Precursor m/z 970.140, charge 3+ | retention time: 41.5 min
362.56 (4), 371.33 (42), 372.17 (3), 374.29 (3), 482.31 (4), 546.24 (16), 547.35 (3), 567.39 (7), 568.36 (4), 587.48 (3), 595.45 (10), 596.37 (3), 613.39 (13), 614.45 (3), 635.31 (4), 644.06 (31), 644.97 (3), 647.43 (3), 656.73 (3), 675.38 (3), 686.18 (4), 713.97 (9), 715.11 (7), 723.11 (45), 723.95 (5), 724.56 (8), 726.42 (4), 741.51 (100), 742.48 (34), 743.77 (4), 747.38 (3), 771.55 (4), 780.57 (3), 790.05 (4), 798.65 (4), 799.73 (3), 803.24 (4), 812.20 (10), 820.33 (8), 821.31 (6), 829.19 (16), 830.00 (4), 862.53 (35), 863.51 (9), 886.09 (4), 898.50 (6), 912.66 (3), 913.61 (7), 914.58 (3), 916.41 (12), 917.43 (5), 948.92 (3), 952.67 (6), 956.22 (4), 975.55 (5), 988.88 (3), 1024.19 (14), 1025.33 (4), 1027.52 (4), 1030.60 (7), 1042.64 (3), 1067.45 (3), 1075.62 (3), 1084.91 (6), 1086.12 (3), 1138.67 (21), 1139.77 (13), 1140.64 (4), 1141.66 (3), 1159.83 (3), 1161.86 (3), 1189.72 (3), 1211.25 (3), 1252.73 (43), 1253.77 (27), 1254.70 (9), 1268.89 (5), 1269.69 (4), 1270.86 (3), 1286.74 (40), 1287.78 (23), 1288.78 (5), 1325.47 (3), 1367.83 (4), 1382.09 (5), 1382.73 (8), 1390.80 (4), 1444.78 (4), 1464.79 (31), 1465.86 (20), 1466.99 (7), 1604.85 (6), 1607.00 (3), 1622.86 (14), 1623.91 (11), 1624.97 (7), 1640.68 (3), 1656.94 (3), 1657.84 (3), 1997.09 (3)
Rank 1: VARFIC[Carbamidomethyl]DIYNPDGTPFEGDPRNNLK
Match confidence: near certain
Modifications: carbamidomethylation on C6 | Molecular formula: C128H194N36O40S | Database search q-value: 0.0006 | Protein match: Glutamine synthetase (glnA, P12425) | Residues: 89-113 | Protein's organism: Bacillus subtilis | Neutral mass: 2907.398 Da | Order not fixed by the main ion series: V1-I5, C6-D7, G13-T14, G18-D19, P20-R21, N23-K25
Explained peaks: {"371.33": "y(6)++", "374.29": "y(3)", "587.48": "b(5)", "595.45": "y(10)++", "644.06": "y(11)++", "675.38": "b(11)++", "713.97": "y(13)-H2O++", "723.11": "y(13)++", "741.51": "y(6)", "742.48": "y(6) isotope", "780.57": "y(14)++", "812.20": "b(14)++", "820.33": "y(15)-H2O++ or y(15)-NH3++", "829.19": "y(15)++", "862.53": "b(7)", "863.51": "b(7) isotope", "886.09": "y(16)++", "913.61": "y(8)", "914.58": "y(8) isotope", "975.55": "b(8)", "1024.19": "y(18)++", "1042.64": "y(9)", "1075.62": "b(19)-H2O++", "1138.67": "b(9)", "1139.77": "b(9) isotope", "1161.86": "y(20)++", "1189.72": "y(10)", "1211.25": "b(21)++", "1252.73": "b(10)", "1253.77": "b(10) isotope", "1286.74": "y(11)", "1287.78": "y(11) isotope", "1444.78": "y(13)", "1464.79": "b(12)", "1465.86": "b(12) isotope", "1604.85": "b(14)-H2O", "1622.86": "b(14)", "1623.91": "b(14) isotope", "1656.94": "y(15)", "1657.84": "y(15) isotope"}

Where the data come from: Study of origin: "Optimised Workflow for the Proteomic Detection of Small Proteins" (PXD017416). Sample species: Bacillus subtilis subsp. subtilis str. 168. Sample details: strain: 168 trp+; material: cells (intracellular proteins); extract: Lys-C digest; method: LTQ Orbitrap Elite, CID. Fragmentation was done with CID. Fragment tolerance: 0.5 m/z.